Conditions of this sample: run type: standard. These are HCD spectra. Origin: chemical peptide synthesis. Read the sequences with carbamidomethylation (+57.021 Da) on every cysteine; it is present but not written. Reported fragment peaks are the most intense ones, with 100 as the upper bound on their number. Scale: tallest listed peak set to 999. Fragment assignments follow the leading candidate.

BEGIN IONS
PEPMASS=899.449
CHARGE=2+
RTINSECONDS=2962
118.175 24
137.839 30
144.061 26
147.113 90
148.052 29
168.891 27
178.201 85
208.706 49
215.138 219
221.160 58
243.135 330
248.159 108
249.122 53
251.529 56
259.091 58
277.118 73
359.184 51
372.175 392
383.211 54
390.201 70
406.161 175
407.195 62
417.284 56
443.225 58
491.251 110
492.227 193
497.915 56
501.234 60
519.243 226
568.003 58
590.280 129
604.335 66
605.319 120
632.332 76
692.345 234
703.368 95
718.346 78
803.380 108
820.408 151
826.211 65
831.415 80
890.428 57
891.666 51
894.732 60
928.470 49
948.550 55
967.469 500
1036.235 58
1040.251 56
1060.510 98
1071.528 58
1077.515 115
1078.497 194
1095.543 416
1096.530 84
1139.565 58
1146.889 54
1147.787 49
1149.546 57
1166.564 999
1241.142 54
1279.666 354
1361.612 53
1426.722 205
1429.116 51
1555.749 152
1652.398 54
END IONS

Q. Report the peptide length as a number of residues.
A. Length: 15 residues.

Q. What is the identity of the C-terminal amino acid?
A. Lysine, i.e. K.

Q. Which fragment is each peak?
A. 147.113: y1, 248.159: y2, 492.227: y4, 605.319: y5, 692.345: y6, 820.408: y7, 967.469: y8, 1095.543: y9, 1166.564: y10, 1279.666: y11, 1426.722: y12, 1555.749: y13, 243.135: b2, 372.175: b3, 519.243: b4, 632.332: b5, 703.368: b6, 831.415: b7, 803.380: y7-NH3, 1077.515: y9-H2O, 1078.497: y9-NH3, 1149.546: y10-NH3, 501.234: b4-H2O, 215.138: a2, 491.251: a4, 604.335: a5, 890.428: precursor-H2O++, 249.122: internal EF-CO, 259.091: internal EE, 277.118: internal EF, 390.201: internal EFL, 406.161: internal EEF

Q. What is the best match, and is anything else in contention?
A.
1) IEEFLAQFQSLDETK	0.99

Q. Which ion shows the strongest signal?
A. The m/z 1166.564 peak is y10, meaning the last 10 residues (AQFQSLDETK), charge 1+.

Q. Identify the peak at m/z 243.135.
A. Ion: b2. m/z: 243.135. Corresponds to the first 2 residues (IE), charge 1+.

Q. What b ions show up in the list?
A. b2, b3, b4, b5, b6 and b7.